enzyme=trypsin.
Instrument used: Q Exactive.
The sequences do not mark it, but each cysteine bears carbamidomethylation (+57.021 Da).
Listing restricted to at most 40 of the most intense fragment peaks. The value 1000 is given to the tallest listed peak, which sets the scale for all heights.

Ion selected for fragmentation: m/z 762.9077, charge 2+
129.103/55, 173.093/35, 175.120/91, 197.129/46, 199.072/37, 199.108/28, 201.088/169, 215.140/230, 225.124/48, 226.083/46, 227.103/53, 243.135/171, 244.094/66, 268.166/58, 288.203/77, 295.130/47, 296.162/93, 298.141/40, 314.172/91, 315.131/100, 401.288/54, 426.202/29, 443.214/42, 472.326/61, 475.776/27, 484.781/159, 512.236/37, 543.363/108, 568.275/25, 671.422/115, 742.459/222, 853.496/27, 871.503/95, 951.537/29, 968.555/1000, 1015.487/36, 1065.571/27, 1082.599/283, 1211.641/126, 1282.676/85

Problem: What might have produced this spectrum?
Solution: ELAENPEAQAAILR - 99%

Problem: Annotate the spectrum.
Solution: 173.093 internal AE-CO; 175.120 y1; 199.108 internal PE-CO; 201.088 internal AE; 215.140 a2; 225.124 b2-H2O; 226.083 internal EN-H2O; 227.103 internal PE; 243.135 b2; 244.094 internal EN; 288.203 y2; 296.162 b3-H2O; 298.141 internal PEA; 314.172 b3; 315.131 internal AEN; 401.288 y3; 426.202 internal PEAQ; 443.214 b4; 472.326 y4; 475.776 y9-H2O(2+); 484.781 y9(2+); 543.363 y5; 568.275 internal PEAQAA; 671.422 y6; 742.459 y7; 853.496 y8-H2O; 871.503 y8; 951.537 y9-NH3; 968.555 y9; 1065.571 y10-NH3; 1082.599 y10; 1211.641 y11; 1282.676 y12

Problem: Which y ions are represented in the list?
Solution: y1, y2, y3, y4, y5, y6, y7, y8, y9, y10, y11 and y12.

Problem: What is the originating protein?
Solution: Large ribosomal subunit protein uL2m (FUG_LOCUS580563, A0A2H3FU39, Gibberella zeae), residues 43 to 56.

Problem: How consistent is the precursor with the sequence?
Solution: The calculated value is m/z 762.9045, and the resulting error is +4.2 ppm.

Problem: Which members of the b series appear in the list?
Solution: b2, b3 and b4.